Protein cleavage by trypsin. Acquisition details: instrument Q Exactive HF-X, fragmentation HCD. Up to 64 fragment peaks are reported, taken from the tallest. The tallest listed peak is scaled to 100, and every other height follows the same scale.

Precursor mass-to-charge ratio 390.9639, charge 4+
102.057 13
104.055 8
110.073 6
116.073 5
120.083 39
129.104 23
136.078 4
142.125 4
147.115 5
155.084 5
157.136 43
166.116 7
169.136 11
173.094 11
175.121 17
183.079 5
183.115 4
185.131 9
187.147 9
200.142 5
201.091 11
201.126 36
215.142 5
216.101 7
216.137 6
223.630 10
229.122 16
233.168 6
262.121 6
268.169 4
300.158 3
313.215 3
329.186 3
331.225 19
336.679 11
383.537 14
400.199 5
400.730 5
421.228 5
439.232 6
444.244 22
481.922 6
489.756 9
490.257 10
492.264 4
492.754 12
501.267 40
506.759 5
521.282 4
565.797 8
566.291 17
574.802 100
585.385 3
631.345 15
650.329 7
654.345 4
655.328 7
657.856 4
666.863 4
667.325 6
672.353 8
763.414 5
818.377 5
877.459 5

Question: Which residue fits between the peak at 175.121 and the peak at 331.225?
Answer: A difference of 156.104 is observed; it matches arginine (R), residue mass 156.101.

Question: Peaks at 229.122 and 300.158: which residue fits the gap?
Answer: The spacing comes out at 71.036. That corresponds to alanine (A), residue mass 71.037.

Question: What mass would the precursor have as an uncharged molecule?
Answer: 1559.826 Da, found by subtracting 1.00728 from the m/z and multiplying the difference by 4.

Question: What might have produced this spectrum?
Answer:
1. VEAIFNSKPEDRR (confidence 0.99)

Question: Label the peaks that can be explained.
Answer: 574.802 y9^2, 157.136 internal-AI-CO, 501.267 y8^2, 120.083 Imm-F, 201.126 a2, 444.244 y7^2, 331.225 y2, 175.121 y1, 566.291 y9-NH3^2, 229.122 b2, 631.345 y10^2, 383.537 y9^3, 102.057 Imm-E, 492.754 y8-NH3^2, 201.091 internal-EA, 336.679 y5^2, 173.094 internal-EA-CO, 223.630 y3^2, 185.131 internal-AI, 672.353 y5, 565.797 y9-H2O^2, 655.328 y5-NH3, 166.116 y2^2, 216.137 internal-SK, 262.121 internal-FN, 183.079 internal-EA-H2O, 421.228 y10^3, 400.730 y6^2, 666.863 y11^2, 657.856 y11-H2O^2, 492.264 y8-H2O^2, 654.345 y5-H2O, 300.158 b3, 313.215 y2-H2O

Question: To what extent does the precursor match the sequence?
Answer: The mass error is +13.4 ppm, as the calculated m/z is 390.9587.